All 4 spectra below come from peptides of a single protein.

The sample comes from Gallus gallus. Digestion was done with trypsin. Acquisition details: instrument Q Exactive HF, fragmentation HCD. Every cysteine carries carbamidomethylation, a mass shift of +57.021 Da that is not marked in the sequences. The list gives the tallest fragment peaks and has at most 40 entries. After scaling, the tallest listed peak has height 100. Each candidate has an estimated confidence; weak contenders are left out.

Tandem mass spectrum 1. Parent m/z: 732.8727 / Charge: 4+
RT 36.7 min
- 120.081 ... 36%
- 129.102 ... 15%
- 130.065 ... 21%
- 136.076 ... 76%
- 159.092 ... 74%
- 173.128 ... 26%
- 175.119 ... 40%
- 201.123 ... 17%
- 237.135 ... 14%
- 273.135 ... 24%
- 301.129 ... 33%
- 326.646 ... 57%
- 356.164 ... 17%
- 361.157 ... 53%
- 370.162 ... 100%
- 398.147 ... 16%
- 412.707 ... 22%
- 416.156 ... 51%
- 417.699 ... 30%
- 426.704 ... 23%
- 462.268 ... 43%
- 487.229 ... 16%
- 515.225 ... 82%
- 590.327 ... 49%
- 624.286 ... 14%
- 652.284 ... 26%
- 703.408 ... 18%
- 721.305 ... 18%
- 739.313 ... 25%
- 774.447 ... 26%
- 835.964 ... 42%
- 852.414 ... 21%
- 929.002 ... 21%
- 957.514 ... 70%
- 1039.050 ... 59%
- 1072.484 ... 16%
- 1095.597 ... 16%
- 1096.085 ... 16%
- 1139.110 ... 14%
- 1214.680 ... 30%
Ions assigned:
mz,ion
175.119,y1+
462.268,y4+
590.327,y5+
703.408,y6+
774.447,y7+
1214.680,y11+
835.964,y15++
929.002,y16++
957.514,y17++
1039.050,y18++
1095.597,y19++
1139.110,y20++
301.129,b2+
416.156,b3+
515.225,b4+
652.284,b5+
326.646,b5++
739.313,b6+
370.162,b6++
426.704,b7++
1072.484,b9+
398.147,b3-H2O+
721.305,b6-H2O+
361.157,b6-H2O++
417.699,b7-H2O++
273.135,a2+
487.229,a4+
624.286,a5+
173.128,int(SL-CO)
201.123,int(SL)
237.135,int(VH)
136.076,imm. Y
159.092,imm. W
Proposed peptide: HYDVHSLYGWAQTRPTLEALQSVTR
Est. probability: 0.99

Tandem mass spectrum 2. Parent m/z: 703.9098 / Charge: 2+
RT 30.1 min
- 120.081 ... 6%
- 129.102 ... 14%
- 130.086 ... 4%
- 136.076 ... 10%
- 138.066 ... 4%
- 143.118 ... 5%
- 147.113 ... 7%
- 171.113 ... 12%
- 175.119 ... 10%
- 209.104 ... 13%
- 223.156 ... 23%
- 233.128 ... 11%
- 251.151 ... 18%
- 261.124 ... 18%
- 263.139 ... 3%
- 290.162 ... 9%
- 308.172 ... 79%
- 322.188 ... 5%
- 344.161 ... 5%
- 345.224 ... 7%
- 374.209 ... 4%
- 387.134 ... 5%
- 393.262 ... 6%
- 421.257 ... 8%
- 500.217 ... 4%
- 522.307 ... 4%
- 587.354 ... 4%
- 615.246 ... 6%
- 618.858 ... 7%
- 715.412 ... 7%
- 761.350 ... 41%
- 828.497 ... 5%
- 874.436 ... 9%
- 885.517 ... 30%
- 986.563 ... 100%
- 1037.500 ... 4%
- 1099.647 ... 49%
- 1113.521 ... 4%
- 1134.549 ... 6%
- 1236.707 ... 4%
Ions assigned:
mz,ion
175.119,y1+
345.224,y3+
587.354,y5+
715.412,y6+
828.497,y7+
885.517,y8+
986.563,y9+
1099.647,y10+
1236.707,y11+
618.858,y11++
171.113,b2+
308.172,b3+
421.257,b4+
522.307,b5+
143.118,a2+
393.262,a4+
209.104,int(AH)
223.156,int(HI-CO)
251.151,int(HI)
322.188,int(AHI)
Proposed peptide: VAHITGLQLELGR
Est. probability: 0.99

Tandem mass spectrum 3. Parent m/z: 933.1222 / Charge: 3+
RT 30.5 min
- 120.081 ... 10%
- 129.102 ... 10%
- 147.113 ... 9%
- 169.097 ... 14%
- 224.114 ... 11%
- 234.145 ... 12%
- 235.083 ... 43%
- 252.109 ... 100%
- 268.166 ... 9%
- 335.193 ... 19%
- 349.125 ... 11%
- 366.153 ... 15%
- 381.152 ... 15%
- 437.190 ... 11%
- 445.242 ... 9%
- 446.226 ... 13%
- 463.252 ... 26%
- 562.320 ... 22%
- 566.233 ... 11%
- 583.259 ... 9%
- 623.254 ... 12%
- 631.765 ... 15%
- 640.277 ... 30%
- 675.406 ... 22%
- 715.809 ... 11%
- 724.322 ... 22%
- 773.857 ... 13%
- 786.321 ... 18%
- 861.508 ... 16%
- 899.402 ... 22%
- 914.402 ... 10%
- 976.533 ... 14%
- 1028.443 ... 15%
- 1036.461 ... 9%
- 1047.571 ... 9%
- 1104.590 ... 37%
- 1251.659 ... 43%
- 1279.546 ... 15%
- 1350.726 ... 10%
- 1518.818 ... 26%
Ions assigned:
mz,ion
147.113,y1+
234.145,y2+
335.193,y3+
463.252,y4+
562.320,y5+
675.406,y6+
861.508,y8+
976.533,y9+
1047.571,y10+
1104.590,y11+
1251.659,y12+
1350.726,y13+
1518.818,y15+
252.109,b2+
366.153,b3+
437.190,b4+
566.233,b5+
623.254,b6+
786.321,b7+
899.402,b8+
1036.461,b9+
1279.546,b11+
640.277,b11++
724.322,b13++
773.857,b14++
129.102,y1-H2O+
445.242,y4-H2O+
446.226,y4-NH3+
235.083,b2-NH3+
349.125,b3-NH3+
631.765,b11-NH3++
715.809,b13-NH3++
224.114,a2+
169.097,int(PA)
268.166,int(PAV)
381.152,int(HQD)
120.081,imm. F
Proposed peptide: NHNAEGYIHQDPAVFGADSVLVQTSK
Est. probability: 0.99

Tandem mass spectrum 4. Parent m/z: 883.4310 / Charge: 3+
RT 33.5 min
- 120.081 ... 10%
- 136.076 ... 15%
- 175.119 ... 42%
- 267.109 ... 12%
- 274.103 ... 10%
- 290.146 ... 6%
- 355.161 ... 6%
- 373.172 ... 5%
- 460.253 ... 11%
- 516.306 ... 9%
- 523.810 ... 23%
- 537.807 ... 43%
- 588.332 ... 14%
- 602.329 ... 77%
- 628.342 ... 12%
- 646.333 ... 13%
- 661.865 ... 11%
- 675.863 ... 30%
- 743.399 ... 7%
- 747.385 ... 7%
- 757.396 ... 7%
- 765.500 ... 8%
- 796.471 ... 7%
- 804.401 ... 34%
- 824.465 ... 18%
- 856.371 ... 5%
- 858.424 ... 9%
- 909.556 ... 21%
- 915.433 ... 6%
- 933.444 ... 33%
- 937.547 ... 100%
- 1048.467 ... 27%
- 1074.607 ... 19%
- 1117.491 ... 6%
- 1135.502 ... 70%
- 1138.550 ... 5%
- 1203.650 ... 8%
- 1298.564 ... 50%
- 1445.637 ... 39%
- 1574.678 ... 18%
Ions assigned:
mz,ion
175.119,y1+
290.146,y2+
460.253,y4+
646.333,y5+
747.385,y6+
804.401,y7+
933.444,y8+
1048.467,y9+
1135.502,y10+
1298.564,y11+
1445.637,y12+
1574.678,y13+
856.371,y14++
1138.550,y19++
274.103,b3+
373.172,b4+
628.342,b6+
824.465,b8+
937.547,b9+
1074.607,b10+
537.807,b10++
1203.650,b11+
602.329,b11++
675.863,b12++
757.396,b13++
858.424,b15++
915.433,y8-H2O+
1117.491,y10-H2O+
355.161,b4-H2O+
796.471,a8+
909.556,a9+
267.109,int(HE)
120.081,imm. F
136.076,imm. Y
Proposed peptide: GDTVVRPVLHEFYSDEGTWAVDR
Est. probability: 0.99

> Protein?
alpha-glucosidase (SI, A0A8V0X7U5).